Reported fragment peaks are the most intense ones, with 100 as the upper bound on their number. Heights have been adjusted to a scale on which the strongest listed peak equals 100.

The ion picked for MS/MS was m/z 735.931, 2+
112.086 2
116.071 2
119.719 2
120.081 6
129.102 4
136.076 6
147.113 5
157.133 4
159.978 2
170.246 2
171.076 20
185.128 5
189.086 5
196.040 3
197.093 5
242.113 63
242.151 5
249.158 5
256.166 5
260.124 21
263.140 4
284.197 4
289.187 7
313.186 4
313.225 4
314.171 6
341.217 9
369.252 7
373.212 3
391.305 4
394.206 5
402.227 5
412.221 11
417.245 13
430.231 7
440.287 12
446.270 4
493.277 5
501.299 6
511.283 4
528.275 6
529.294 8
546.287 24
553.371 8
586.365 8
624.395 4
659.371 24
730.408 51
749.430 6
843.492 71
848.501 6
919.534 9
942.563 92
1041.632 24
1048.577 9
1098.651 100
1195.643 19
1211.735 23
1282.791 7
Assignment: STALGVVIAIEQAAK 0.99
PTMs: none | Formula: C65H115N17O21 | Share of listed intensity explained: 80% | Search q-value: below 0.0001 | Protein: NAD-specific glutamate dehydrogenase (gluD, Q99VD0) | Precursor neutral mass: 1469.847 Da | Order not shown by the fragments: S1-T2
Fragment matches: 129.102 y1-H2O | 147.113 y1 | 157.133 int AL-CO | 171.076 b2-H2O | 185.128 int AL | 189.086 b2 | 242.113 b3-H2O | 242.151 int ALG | 256.166 int GVV | 260.124 b3 | 284.197 int VIA | 289.187 y3 | 314.171 int AIE | 341.217 int ALGV | 369.252 int LGVV | 373.212 b4 | 412.221 b5-H2O | 417.245 y4 | 430.231 b5 | 501.299 a6 | 511.283 b6-H2O | 528.275 y5-H2O | 529.294 b6 | 546.287 y5 | 659.371 y6 | 730.408 y7 | 843.492 y8 | 942.563 y9 | 1041.632 y10 | 1098.651 y11 | 1211.735 y12
Probably co-isolated: YLFEAVYGAGIIR, 2+, precursor 736.40. Ions: 586.365 y6 | 749.430 y7 | 848.501 y8 | 919.534 y9 | 1048.577 y10 | 1195.643 y11

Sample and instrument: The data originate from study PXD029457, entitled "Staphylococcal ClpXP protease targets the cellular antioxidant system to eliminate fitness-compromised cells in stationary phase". Species sampled: Staphylococcus aureus. The proteins had been digested by trypsin. Tandem mass spectra were obtained on Orbitrap Fusion Lumos.